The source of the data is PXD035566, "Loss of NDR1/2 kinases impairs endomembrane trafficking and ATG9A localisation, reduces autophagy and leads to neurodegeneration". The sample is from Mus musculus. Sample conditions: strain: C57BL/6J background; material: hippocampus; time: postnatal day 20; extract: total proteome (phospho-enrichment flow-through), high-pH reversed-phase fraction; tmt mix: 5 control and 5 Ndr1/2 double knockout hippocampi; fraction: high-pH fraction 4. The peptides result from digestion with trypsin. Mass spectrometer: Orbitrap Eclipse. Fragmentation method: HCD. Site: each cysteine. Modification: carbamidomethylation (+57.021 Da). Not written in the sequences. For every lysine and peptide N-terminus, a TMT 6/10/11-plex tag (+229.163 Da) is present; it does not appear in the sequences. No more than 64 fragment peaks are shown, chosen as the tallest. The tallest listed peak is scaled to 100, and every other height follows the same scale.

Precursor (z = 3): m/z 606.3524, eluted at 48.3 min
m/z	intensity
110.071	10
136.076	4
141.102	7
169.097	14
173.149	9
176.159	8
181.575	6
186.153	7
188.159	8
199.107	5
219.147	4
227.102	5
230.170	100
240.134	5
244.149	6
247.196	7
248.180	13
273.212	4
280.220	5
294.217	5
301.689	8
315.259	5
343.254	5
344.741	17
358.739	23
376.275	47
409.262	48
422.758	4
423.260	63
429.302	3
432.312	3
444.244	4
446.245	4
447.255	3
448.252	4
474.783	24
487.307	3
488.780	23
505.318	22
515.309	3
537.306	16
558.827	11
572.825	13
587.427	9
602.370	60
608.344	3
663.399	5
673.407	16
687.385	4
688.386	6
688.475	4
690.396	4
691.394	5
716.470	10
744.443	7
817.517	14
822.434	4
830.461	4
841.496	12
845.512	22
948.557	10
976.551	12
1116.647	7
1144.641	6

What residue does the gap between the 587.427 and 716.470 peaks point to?
They sit 129.043 apart, and that matches glutamate (E) (residue mass 129.043).

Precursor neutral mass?
Neutral mass = 3 × (m/z − 1.00728) = 1816.035 Da.

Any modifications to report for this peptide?
None.

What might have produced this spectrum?
* KEEMPAAPEK	almost certain, 99%

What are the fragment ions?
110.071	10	none
136.076	4	none
141.102	7	int PA-CO
169.097	14	int PA
173.149	9	none
176.159	8	none
181.575	6	none
186.153	7	none
188.159	8	none
199.107	5	int PE-CO
219.147	4	none
227.102	5	int PE
230.170	100	whole tag
240.134	5	int PAA
244.149	6	none
247.196	7	none
248.180	13	none
273.212	4	none
280.220	5	none
294.217	5	b1^2
301.689	8	y3^2
315.259	5	none
343.254	5	none
344.741	17	none
358.739	23	b2^2
376.275	47	y1
409.262	48	none
422.758	4	none
423.260	63	b3^2
429.302	3	none
432.312	3	none
444.244	4	none
446.245	4	none
447.255	3	none
448.252	4	none
474.783	24	none
487.307	3	y2-H2O
488.780	23	b4^2
505.318	22	y2
515.309	3	none
537.306	16	b5^2
558.827	11	none
572.825	13	b6^2
587.427	9	b1
602.370	60	y3
608.344	3	b7^2
663.399	5	none
673.407	16	y4
687.385	4	none
688.386	6	none
688.475	4	a2
690.396	4	none
691.394	5	none
716.470	10	b2
744.443	7	y5
817.517	14	a3
822.434	4	none
830.461	4	none
841.496	12	y6
845.512	22	b3
948.557	10	a4
976.551	12	b4
1116.647	7	a6
1144.641	6	b6

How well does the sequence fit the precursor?
The error is -1.1 ppm, given a calculated m/z of 606.3530.

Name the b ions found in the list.
b1, b2, b3, b4, b5, b6 and b7.

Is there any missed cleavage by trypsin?
missed=1; after K1.

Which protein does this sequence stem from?
Neurofilament heavy polypeptide (Nefh, P19246), residues 1011 to 1020.